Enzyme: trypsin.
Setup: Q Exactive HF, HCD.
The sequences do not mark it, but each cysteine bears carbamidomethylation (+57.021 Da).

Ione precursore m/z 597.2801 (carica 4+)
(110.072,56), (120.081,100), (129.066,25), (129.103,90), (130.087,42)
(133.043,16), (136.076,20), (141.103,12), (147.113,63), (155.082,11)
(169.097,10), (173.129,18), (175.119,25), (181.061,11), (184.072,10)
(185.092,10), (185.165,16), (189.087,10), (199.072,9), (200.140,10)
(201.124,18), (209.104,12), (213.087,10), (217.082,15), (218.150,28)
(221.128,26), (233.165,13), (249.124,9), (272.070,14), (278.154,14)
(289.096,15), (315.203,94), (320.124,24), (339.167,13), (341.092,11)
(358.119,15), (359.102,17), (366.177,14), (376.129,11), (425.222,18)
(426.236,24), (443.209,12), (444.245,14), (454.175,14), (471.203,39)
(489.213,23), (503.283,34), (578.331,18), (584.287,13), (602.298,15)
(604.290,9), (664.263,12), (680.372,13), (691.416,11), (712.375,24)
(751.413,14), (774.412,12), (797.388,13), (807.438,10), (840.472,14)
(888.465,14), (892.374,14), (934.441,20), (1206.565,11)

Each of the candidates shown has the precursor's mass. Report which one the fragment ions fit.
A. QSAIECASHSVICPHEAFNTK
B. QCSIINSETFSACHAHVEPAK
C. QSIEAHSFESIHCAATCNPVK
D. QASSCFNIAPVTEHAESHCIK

Option B, QCSIINSETFSACHAHVEPAK. Matched ions (b and y): 1 for A, 12 for B, 1 for C and 1 for D.

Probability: 0.99
What each peak is: 147.113 -> y1; 218.150 -> y2; 315.203 -> y3; 444.245 -> y4; 680.372 -> y6; 751.413 -> y7; 888.465 -> y8; 1206.565 -> y11; 289.096 -> b2; 376.129 -> b3; 489.213 -> b4; 602.298 -> b5; 129.103 -> y1-H2O; 130.087 -> y1-NH3; 200.140 -> y2-H2O; 201.124 -> y2-NH3; 426.236 -> y4-H2O; 272.070 -> b2-NH3; 358.119 -> b3-H2O; 359.102 -> b3-NH3; 471.203 -> b4-H2O; 584.287 -> b5-H2O; 141.103 -> internal-PA-CO; 169.097 -> internal-PA; 189.087 -> internal-SE-CO; 199.072 -> internal-SE-H2O; 209.104 -> internal-HA; 217.082 -> internal-SE; 221.128 -> internal-TF-CO; 249.124 -> internal-TF; 366.177 -> internal-HVE; 110.072 -> imm. H; 120.081 -> imm. F; 133.043 -> imm. C(cam)